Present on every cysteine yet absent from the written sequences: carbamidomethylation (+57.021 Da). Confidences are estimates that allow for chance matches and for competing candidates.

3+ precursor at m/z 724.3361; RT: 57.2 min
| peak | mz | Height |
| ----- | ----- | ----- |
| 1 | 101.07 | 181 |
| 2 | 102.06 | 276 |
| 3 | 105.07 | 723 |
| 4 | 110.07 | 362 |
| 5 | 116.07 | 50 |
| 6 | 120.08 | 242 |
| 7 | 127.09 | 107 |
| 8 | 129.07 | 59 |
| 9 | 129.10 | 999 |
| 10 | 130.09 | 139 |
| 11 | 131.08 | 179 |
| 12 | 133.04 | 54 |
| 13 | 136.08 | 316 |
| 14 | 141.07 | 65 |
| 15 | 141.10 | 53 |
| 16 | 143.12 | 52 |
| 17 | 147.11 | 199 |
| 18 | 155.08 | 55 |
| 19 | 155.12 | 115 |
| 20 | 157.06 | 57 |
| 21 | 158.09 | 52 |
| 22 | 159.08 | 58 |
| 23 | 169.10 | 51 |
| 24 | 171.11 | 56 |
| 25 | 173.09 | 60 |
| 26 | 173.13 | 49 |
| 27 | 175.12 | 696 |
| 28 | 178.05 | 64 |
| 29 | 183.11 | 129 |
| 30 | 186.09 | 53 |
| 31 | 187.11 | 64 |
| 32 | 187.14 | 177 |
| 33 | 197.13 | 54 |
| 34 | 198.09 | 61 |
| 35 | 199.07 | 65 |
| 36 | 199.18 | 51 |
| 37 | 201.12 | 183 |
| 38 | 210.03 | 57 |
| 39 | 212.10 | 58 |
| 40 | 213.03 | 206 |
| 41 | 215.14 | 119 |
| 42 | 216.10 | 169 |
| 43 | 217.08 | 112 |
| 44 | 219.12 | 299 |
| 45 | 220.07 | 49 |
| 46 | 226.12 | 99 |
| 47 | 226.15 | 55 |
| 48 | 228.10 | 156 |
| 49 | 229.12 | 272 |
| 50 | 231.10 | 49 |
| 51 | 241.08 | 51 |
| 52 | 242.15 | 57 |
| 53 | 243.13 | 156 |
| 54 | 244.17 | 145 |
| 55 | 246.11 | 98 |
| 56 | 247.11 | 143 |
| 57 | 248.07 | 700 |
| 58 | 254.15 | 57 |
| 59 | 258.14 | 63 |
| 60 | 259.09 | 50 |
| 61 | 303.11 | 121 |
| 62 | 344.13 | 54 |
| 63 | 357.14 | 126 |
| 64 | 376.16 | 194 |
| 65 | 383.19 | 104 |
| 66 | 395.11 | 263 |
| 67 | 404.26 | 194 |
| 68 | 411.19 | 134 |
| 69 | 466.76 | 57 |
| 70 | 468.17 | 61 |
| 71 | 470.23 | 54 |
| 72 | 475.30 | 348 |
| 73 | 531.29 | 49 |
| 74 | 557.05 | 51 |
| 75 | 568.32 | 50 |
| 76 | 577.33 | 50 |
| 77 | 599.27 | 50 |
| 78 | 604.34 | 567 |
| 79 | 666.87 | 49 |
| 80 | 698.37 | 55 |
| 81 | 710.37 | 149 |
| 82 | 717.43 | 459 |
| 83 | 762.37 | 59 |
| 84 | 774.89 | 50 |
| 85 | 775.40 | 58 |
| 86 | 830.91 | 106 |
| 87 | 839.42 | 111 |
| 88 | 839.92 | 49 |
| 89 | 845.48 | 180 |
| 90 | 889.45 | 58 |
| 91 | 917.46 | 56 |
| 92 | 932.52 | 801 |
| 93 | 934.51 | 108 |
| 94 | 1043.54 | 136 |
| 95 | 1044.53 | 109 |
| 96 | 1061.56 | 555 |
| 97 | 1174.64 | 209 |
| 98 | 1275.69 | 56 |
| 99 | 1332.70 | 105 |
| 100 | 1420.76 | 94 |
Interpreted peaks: 175.12 is y1+ | 404.26 is y3+ | 475.30 is y4+ | 604.34 is y5+ | 717.43 is y6+ | 845.48 is y7+ | 932.52 is y8+ | 466.76 is y8++ | 1061.56 is y9+ | 531.29 is y9++ | 1174.64 is y10+ | 1275.69 is y11+ | 1332.70 is y12+ | 666.87 is y12++ | 710.37 is y13++ | 774.89 is y14++ | 839.42 is y15++ | 248.07 is b2+ | 395.11 is b3+ | 158.09 is y1-NH3+ | 1043.54 is y9-H2O+ | 1044.53 is y9-NH3+ | 830.91 is y15-NH3++ | 220.07 is a2+ | 228.10 is int. SGT-H2O | 246.11 is int. SGT | 376.16 is int. M[+15.9949]VE | 101.07 is imm(Q) | 102.06 is imm(E) | 133.04 is imm(C(cam))
Proposed peptides: {"SCM[+15.9949]VEESGTLESQLEATKR": "99%"}
Chemical formula: C86H147N25O36S2 | Intensity explained: 45% | Bond coverage: 16 of 18 | Protein's organism: Homo sapiens

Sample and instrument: The sample material stems from Homo sapiens. Conditions of this sample: material: peripheral blood mononuclear cells; treatment: untreated control; extract: nuclear proteins; method: Q Exactive LC-MS/MS. Fragmentation: HCD.